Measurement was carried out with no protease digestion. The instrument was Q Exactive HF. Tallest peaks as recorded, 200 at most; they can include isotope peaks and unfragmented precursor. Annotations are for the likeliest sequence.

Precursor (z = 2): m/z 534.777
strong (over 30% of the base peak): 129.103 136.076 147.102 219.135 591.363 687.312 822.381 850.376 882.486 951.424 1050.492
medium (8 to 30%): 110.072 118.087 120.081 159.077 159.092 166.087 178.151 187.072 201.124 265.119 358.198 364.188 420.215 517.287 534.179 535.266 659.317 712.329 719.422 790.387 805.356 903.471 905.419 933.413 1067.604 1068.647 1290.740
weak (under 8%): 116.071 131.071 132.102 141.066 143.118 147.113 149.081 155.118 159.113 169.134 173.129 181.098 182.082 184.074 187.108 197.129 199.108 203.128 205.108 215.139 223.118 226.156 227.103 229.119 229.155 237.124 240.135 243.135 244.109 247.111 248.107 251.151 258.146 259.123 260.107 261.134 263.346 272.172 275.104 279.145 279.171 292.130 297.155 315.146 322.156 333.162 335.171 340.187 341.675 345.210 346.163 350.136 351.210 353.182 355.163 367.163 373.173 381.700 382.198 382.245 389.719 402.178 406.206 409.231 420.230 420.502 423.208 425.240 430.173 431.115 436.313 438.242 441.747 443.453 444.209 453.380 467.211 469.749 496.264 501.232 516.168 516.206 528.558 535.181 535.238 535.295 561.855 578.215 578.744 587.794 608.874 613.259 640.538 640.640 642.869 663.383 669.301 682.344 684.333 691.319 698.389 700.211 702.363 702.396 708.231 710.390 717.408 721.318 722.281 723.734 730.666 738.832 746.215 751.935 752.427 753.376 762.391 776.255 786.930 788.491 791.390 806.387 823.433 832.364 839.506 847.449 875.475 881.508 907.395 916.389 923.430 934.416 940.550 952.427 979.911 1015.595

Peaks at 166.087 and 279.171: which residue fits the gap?
The interval measures 113.084 and matches leucine or isoleucine (L/I), residue mass 113.084.

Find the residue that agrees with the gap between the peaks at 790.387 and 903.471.
A residue mass of 113.084, that of leucine or isoleucine (L/I), matches the observed gap of 113.084.

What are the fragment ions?
- imm. F, 120.081
- imm. Y, 136.076
- a_2, 159.077
- y_1, 166.087
- b_2, 187.072
- y_2, 279.171
- b_6 2+, 346.163
- b_3, 350.136
- y_7 2+, 441.747
- y_5, 591.363
- b_6, 691.319
- y_6-NH3, 702.396
- y_6, 719.422
- a_7, 762.391
- b_7, 790.387
- b_7 iso1, 791.390
- a_8, 875.475
- y_7, 882.486
- b_8, 903.471

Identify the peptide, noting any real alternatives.
GEYQGRVLF (confidence 0.99)
Another precursor seems to contribute: KEDAGWYTV, charge 2, m/z 534.75; its peaks: y_1 118.087, y_2 219.135, b_2 258.146, b_3 373.173, y_3 382.198, b_4 444.209, b_5 501.232, b_6 687.312, b_7 850.376, b_8 951.424